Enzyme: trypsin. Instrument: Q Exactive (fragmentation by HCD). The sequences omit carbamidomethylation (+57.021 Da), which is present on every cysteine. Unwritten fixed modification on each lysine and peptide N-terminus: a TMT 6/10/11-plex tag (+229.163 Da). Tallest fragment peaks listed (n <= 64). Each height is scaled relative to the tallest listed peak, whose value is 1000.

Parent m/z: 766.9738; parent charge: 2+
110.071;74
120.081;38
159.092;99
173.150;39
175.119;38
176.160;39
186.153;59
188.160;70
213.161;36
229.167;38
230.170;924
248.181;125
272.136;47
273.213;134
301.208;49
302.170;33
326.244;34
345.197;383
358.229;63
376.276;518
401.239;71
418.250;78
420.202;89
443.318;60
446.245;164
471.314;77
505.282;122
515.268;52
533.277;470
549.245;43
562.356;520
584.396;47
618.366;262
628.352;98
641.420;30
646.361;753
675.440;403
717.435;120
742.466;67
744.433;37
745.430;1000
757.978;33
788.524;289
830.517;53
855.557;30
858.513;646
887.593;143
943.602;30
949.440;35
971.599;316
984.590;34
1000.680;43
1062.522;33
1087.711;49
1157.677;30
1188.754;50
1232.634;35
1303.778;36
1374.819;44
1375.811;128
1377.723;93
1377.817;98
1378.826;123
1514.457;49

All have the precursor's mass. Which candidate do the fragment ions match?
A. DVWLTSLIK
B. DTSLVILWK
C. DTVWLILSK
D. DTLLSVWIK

Option B: DTSLVILWK. Matched b and y ions per candidate: 4 for A, 16 for B, 6 for C and 8 for D.

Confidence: almost certain
Peak identities: 745.43 (b5), 230.17 (whole tag), 646.36 (b4), 858.51 (b6), 562.36 (y2), 376.28 (y1), 533.28 (b3), 675.44 (y3), 345.20 (b1), 971.60 (b7), 788.52 (y4), 618.37 (a4), 446.25 (b2), 887.59 (y5), 505.28 (a3), 717.44 (a5), 159.09 (imm W), 628.35 (b4-18), 418.25 (a2), 401.24 (internal-TSLV), 830.52 (a6), 515.27 (b3-18), 1188.75 (y8), 1087.71 (y7), 1000.68 (y6), 213.16 (internal-LV), 326.24 (internal-LVI), 757.98 (precursor-18^2), 302.17 (internal-TSL), 943.60 (a7), 1157.68 (b8)